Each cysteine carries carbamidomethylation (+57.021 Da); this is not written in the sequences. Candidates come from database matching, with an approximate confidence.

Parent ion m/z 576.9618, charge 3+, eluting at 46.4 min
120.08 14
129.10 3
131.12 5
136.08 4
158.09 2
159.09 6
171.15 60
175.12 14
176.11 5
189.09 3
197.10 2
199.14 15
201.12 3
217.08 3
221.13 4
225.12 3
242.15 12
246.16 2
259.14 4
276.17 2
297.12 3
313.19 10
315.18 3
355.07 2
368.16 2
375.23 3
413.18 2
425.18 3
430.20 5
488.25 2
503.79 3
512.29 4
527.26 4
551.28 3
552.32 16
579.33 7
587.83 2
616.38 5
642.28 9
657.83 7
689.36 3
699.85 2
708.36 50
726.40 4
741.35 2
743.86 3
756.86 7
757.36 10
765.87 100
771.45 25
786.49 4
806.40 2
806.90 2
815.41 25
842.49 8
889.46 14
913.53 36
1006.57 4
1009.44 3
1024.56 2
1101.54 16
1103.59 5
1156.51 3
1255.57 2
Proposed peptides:
1. VVDTGRPDYFGFVTR, 0.99
Monoisotopic mass: 1727.8631 Da; Backbone bonds with an ion: 11 of 14; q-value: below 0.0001; Protein: Aldehyde dehydrogenase (FRAAL3411, Q0RKA3); Residues: 124-138; Protein's organism: Frankia alni; Residues whose order the peaks leave open: G5-R6, P7-D8, G11-F12
Peaks accounted for:
- imm(F), 120.08
- imm(Y), 136.08
- y1-NH3, 158.09
- a2, 171.15
- y1, 175.12
- internal DT-CO, 189.09
- b2, 199.14
- internal VT, 201.12
- internal DT, 217.08
- y2-NH3, 259.14
- y2, 276.17
- internal TGR, 315.18
- y3, 375.23
- internal DTGR, 430.20
- y9++, 551.28
- y5, 579.33
- y11++, 657.83
- y12++, 708.36
- y6, 726.40
- y13-H2O++, 756.86
- y13-NH3++, 757.36
- y13++, 765.87
- y14-H2O++, 806.40
- y14-NH3++, 806.90
- y14++, 815.41
- y7, 889.46
- y9, 1101.54
Probably mixed in: IQAAPVLWTR/2 at m/z 577.84, with b2 242.15, b3 313.19, y6 771.45, y7 842.49, y8 913.53

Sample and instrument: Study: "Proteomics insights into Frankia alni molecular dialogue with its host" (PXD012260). Source organism: Frankia alni ACN14a. Sample conditions: strain: ACN14a. The proteins were cleaved with trypsin. Measured on Q Exactive.